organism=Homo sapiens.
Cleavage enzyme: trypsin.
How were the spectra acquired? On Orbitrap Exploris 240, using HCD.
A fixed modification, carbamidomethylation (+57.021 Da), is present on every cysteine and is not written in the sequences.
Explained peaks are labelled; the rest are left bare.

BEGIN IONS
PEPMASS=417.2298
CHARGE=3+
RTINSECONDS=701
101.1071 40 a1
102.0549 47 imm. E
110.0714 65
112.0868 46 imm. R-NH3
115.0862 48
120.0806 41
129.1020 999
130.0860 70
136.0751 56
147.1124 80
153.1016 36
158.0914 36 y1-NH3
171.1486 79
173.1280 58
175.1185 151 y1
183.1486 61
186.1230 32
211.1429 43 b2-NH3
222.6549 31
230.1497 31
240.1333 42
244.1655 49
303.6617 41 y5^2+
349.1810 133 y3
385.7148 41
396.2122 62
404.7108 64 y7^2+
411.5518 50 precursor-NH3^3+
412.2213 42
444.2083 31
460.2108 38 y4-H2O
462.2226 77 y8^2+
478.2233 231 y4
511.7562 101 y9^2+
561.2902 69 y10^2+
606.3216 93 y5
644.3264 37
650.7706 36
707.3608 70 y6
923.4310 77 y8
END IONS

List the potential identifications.
KVVDTTKESSR (0.99)